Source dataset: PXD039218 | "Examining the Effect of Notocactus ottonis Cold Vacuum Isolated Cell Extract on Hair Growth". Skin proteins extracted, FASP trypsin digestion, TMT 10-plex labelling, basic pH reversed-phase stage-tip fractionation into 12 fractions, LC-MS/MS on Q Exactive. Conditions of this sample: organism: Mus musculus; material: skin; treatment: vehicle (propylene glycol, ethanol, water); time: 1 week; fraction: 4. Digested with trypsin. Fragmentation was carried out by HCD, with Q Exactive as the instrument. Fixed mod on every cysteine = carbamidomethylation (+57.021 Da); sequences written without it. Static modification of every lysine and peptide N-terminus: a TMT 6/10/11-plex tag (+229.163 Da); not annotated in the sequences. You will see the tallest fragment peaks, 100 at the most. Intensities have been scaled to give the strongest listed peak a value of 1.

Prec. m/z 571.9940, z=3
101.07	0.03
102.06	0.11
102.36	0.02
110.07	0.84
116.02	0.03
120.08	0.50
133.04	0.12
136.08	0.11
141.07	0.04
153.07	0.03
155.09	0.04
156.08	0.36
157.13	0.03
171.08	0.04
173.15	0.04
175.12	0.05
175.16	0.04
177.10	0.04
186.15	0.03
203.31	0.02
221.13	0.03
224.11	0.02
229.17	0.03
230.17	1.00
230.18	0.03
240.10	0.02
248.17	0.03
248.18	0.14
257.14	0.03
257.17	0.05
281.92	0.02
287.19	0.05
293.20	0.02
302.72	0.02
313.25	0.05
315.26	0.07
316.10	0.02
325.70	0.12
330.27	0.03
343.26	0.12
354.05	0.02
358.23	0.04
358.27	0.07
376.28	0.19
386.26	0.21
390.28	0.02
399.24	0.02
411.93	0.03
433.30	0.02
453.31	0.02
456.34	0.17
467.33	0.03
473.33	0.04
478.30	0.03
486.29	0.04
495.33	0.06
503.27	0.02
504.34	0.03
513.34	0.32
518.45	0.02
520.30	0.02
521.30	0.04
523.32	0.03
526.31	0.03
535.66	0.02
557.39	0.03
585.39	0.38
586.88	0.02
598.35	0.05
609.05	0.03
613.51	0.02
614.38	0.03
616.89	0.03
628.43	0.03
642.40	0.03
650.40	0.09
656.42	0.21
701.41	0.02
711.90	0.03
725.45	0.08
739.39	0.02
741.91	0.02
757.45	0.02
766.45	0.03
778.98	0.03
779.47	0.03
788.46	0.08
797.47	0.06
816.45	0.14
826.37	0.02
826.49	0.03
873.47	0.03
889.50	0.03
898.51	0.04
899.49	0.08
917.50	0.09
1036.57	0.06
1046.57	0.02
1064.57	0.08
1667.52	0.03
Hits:
1. LLEACTFHKH (firm, 99%)
Formula: C72[13C]8H126N18[15N]2O19S | Theoretical neutral mass: 1712.9438 Da | Share of listed intensity explained: 65% | Measured neutral mass: 1712.960 Da | Residues the ladder does not order: none
Marked peaks: 102.06 = Imm-E, 110.07 = Imm-H, 120.08 = Imm-F, 133.04 = Imm-C(cam), 156.08 = y(1), 230.17 = intact tag, 257.17 = y(2)^2, 315.26 = a(1), 325.70 = y(3)^2, 343.26 = b(1), 399.24 = y(4)^2, 456.34 = b(2), 495.33 = y(2)-H2O, 513.34 = y(2), 557.39 = a(3), 585.39 = b(3), 628.43 = a(4), 642.40 = internal FHK, 650.40 = y(3), 656.42 = b(4), 788.46 = a(5), 797.47 = y(4), 816.45 = b(5), 898.51 = y(5), 899.49 = b(6)-H2O, 917.50 = b(6), 1046.57 = b(7)-H2O, 1064.57 = b(7)